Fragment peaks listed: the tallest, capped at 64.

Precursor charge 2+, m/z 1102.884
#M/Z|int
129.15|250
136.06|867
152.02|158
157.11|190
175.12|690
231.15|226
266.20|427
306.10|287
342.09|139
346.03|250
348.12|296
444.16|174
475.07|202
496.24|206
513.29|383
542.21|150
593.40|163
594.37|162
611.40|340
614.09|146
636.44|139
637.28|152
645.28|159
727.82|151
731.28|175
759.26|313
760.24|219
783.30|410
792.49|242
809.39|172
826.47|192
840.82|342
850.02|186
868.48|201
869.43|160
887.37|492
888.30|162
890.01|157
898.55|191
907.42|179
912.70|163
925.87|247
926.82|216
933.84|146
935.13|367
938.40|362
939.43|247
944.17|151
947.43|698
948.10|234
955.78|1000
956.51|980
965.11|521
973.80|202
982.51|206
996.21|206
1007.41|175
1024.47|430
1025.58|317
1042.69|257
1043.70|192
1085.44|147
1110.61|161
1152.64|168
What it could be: {"DDDEFHKS[Phospho]ES[Phospho]EDS[Phospho]IRR": "99%"}
Calculated monoisotopic mass: 2203.7498 Da
Explained intensity: 27%
Protein match: Sodium channel protein type 1 subunit alpha (Scn1a, A2APX8)
Protein positions: 516-531
Organism: Mus musculus
Order not fixed by the main ion series: S8-D12, S13-R15
Peak identities: 157.11 y1-H2O, 175.12 y1, 231.15 b2, 346.03 b3, 475.07 b4, 513.29 y4-H3PO4, 611.40 y4, 731.28 a6, 759.26 b6, 792.49 y11(2+), 887.37 b7, 888.30 b7 iso1, 956.51 b8-H3PO4, 1085.44 b9-H3PO4

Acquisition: The origin of the sample is Mus musculus. Acquisition instrument: Orbitrap Fusion Lumos. Expect fragment mass errors of up to 0.5 m/z.